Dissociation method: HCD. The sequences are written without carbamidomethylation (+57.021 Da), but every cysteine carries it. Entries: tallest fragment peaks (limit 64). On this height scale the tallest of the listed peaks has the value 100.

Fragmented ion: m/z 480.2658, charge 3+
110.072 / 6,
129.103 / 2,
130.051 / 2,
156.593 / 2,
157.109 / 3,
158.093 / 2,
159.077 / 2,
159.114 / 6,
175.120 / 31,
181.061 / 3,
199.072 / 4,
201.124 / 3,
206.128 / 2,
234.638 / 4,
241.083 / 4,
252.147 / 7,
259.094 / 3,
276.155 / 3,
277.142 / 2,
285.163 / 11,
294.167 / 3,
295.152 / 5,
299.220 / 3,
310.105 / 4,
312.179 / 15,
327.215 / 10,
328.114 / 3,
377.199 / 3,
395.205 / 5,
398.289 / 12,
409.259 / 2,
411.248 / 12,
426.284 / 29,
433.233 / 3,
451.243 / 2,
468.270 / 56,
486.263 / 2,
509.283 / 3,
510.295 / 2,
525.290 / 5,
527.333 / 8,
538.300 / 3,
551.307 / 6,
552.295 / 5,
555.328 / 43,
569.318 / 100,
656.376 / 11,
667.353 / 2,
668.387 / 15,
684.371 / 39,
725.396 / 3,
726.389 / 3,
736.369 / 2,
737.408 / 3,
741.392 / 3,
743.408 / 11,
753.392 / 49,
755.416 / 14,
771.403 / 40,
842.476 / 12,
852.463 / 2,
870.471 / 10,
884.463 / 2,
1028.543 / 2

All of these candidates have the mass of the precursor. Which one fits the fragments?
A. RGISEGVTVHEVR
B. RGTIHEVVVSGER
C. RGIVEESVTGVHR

C = RGIVEESVTGVHR. How many b and y ions does each candidate match? 2 for A, 2 for B and 20 for C.

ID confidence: firm
Peak assignments: y1 = 175.120; y2 = 312.179; y2²⁺ = 156.593; y3 = 411.248; y3²⁺ = 206.128; y4 = 468.270; y4²⁺ = 234.638; y5 = 569.318; y5²⁺ = 285.163; y6 = 668.387; y7 = 755.416; y8 = 884.463; b3 = 327.215; b4 = 426.284; b5 = 555.328; b6 = 684.371; b7 = 771.403; b8 = 870.471; b9²⁺ = 486.263; b10 = 1028.543; y1-H2O = 157.109; y1-NH3 = 158.093; y2-H2O = 294.167; y2-NH3 = 295.152; y4-NH3 = 451.243; y5-H2O = 551.307; y5-NH3 = 552.295; y5-H2O²⁺ = 276.155; y7-H2O = 737.408; b4-NH3 = 409.259; b5-NH3 = 538.300; b7-H2O = 753.392; b7-H2O²⁺ = 377.199; b8-H2O = 852.463; a3 = 299.220; a4 = 398.289; a5 = 527.333; a6 = 656.376; a7 = 743.408; a8 = 842.476; int. TG = 159.077; int. VT = 201.124; int. EE-H2O = 241.083; int. EE = 259.094; int. TGVH = 395.205; imm. H = 110.072